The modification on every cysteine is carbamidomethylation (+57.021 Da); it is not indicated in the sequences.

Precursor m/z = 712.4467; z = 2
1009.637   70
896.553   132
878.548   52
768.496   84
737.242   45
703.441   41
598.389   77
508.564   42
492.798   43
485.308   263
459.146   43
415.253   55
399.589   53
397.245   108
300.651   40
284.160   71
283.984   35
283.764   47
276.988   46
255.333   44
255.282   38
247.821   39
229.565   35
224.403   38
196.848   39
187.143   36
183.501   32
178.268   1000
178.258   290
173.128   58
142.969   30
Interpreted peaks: 485.31 is y4, 598.39 is y5, 768.50 is y7, 896.55 is y8, 1009.64 is y9, 415.25 is b4, 284.16 is b3-H2O, 397.25 is b4-H2O, 173.13 is a2, 703.44 is prec-H2O^2
Candidates, best first:
  SLTLLQAVLPQIK (0.90)
PTMs: none; Monoisotopic mass: 1422.8810 Da; Mass error: -1.5 ppm; Matched intensity: 32%; Bond coverage: 5 of 12; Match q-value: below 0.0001; Precursor neutral mass: 1422.879 Da

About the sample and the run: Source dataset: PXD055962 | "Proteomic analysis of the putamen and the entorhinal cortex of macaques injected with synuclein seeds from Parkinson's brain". Baboons were injected in the striatum with small or large alpha-synuclein proteopathic seeds purified from Parkinson's disease brains to study prion-like spreading in primates. Proteomics of the putamen (local) and entorhinal cortex (distant) was performed to assess temporal and spatial responses to seed injection. Recorded for this sample: organism: Papio (baboon). The protease here was trypsin. The fragmentation method was HCD, and the measurements were made on Orbitrap Fusion Lumos.